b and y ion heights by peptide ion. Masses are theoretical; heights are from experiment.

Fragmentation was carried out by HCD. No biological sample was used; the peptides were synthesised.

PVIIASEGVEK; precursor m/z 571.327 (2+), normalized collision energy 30
147.113;8.6 y1
197.128;100.0 b2
276.155;6.2 y2
310.213;50.0 b3
375.224;2.1 y3
423.297;8.5 b4
432.245;9.8 y4
473.266;1.4 y9^2+
494.334;3.2 b5
561.288;4.6 y5
581.366;0.9 b6
648.320;20.2 y6
719.357;46.8 y7
767.430;1.6 b8
832.441;55.0 y8
866.498;0.8 b9
945.525;80.6 y9
1044.594;11.1 y10

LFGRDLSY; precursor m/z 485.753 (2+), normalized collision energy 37
182.081;39.5 y1
261.160;3.2 b2
269.113;14.4 y2
295.158;0.7 b5^2+
474.282;2.9 b4
589.309;33.9 b5
653.325;1.8 y5
702.393;7.9 b6
710.347;100.0 y6
789.425;7.7 b7
857.415;89.1 y7

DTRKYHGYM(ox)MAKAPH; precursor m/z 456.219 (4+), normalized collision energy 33
156.077;100.0 y1
217.082;2.8 b2
226.634;1.4 y4^2+
253.130;48.3 y2
262.153;3.6 y5^2+
324.167;14.0 y3
332.674;3.7 b5^2+
386.844;8.1 y10^3+
390.178;2.9 b9^3+
401.204;24.0 b6^2+
429.714;4.2 b7^2+
441.199;2.6 y11^3+
452.262;6.5 y4
482.723;2.3 y8^2+
501.278;5.5 b4
511.233;30.2 y9^2+
511.246;30.2 b8^2+
523.299;7.8 y5
523.915;3.7 b13^3+
556.266;5.8 b14^3+
579.763;3.0 y10^2+
584.764;11.2 b9^2+
650.284;4.8 b10^2+
664.341;3.6 b5
685.803;4.5 b11^2+
785.369;1.9 b13^2+
801.375;3.0 y7
801.400;3.0 b6

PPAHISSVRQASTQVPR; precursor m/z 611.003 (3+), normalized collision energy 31
175.119;6.0 y1
195.113;6.5 b2
266.150;7.2 b3
272.172;8.5 y2
403.209;7.2 b4
473.267;6.0 b9^2+
499.299;2.2 y4
516.293;2.8 b5
571.325;1.8 y10^2+
600.346;2.9 y5
614.841;8.6 y11^2+
658.357;53.8 y12^2+
687.378;2.7 y6
714.900;69.7 y13^2+
730.884;9.5 b14^2+
758.416;5.2 y7
780.418;11.6 b15^2+
783.429;43.1 y14^2+
818.948;45.6 y15^2+
867.474;100.0 y16^2+
886.474;5.6 y8

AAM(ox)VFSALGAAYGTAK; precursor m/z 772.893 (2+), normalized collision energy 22
143.081;1.6 b2
147.113;3.8 y1
218.150;7.4 y2
290.117;66.4 b3
319.198;8.3 y3
376.219;20.0 y4
389.185;52.9 b4
536.254;40.6 b5
539.282;18.7 y5
578.803;0.5 y12^2+
610.320;20.3 y6
623.286;16.6 b6
628.338;0.3 y13^2+
681.357;21.5 y7
694.323;19.1 b7
701.855;23.3 y14^2+
737.374;3.7 y15^2+
738.378;100.0 y8
807.407;31.4 b8
851.462;41.4 y9
864.428;9.4 b9
922.499;28.3 y10
935.466;6.8 b10
1006.503;6.4 b11
1009.531;61.6 y11
1156.600;52.0 y12
1169.566;3.5 b12
1226.587;1.8 b13
1255.668;19.6 y13
1327.635;1.1 b14
1398.672;0.5 b15
1402.703;0.5 y14

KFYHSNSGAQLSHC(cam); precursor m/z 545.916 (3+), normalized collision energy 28
179.048;55.7 y1
258.615;5.1 y4^2+
276.171;5.4 b2
288.650;16.7 b4^2+
316.107;78.0 y2
322.645;14.0 y5^2+
332.166;17.8 b5^2+
358.163;8.5 y6^2+
386.674;3.3 y7^2+
389.188;31.6 b6^2+
403.139;92.5 y3
430.190;11.3 y8^2+
432.704;32.4 b7^2+
439.234;7.5 b3
461.214;50.8 b8^2+
496.733;57.7 b9^2+
516.224;100.0 y4
530.727;3.7 y10^2+
560.762;53.0 b10^2+
576.293;41.0 b4
599.257;42.2 y11^2+
617.304;13.2 b11^2+
644.282;54.5 y5
660.820;9.5 b12^2+
663.325;9.7 b5
680.789;27.2 y12^2+
715.319;41.1 y6
729.350;7.1 b13^2+
754.323;59.9 y13^2+
772.341;51.8 y7
777.368;8.1 b6
859.373;43.6 y8
864.400;8.9 b7
921.421;12.2 b8
973.416;13.4 y9
992.458;23.9 b9
1060.448;14.9 y10
1120.517;9.0 b10
1233.601;1.6 b11
1320.633;3.3 b12

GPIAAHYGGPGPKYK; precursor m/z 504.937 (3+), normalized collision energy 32
147.113;19.6 y1
155.081;64.2 b2
268.166;12.7 b3
310.176;17.0 y2
339.203;4.4 b4
345.203;5.5 y6^2+
373.713;3.3 y7^2+
402.224;1.8 y8^2+
410.240;1.7 b5
483.756;6.2 y9^2+
535.324;6.0 y4
547.299;5.1 b6
552.285;48.4 y10^2+
587.804;31.4 y11^2+
592.345;6.8 y5
623.322;100.0 y12^2+
679.864;83.3 y13^2+
728.391;4.2 y14^2+
746.420;8.8 y7
803.441;34.1 y8
824.405;7.5 b9
966.504;32.0 y9
1103.563;3.0 y10
1174.600;1.4 y11